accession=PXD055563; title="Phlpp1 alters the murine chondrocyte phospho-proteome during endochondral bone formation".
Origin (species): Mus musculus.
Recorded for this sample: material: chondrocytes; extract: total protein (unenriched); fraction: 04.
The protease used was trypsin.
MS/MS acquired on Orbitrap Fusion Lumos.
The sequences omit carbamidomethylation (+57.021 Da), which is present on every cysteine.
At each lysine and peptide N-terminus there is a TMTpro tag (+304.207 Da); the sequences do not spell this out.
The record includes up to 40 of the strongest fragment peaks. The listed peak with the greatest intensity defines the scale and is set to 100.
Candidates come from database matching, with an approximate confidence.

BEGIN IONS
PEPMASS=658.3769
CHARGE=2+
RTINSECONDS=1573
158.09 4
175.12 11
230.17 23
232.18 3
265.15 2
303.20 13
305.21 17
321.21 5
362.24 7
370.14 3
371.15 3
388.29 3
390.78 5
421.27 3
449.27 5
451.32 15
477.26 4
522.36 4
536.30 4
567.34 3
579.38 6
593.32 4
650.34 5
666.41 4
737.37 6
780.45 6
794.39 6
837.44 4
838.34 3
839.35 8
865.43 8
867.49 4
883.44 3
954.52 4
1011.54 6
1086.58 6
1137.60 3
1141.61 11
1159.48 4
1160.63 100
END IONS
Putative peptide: GSSGGSGAK
Probability: 99%
Runners-up: none
Chemical formula: C42[13C]14H96N12[15N]4O19; Calculated mass: 1314.7389 Da; Precursor error: +0.3 ppm; Protein: Eukaryotic translation initiation factor 4 gamma 1 (Eif4g1, Q6NZJ6); Position in protein: 1100-1108; Organism: Mus musculus
Peak annotations:
451.32,y1 +K
522.36,y2 +A
579.38,y3 +G
666.41,y4 +S
780.45,y6 +GG
867.49,y7 +S
954.52,y8 +S
362.24,b1 +G
449.27,b2 +S
536.30,b3 +S
593.32,b4 +G
650.34,b5 +G
737.37,b6 +S
794.39,b7 +G
865.43,b8 +A
421.27,a2
837.44,a8
305.21,whole tag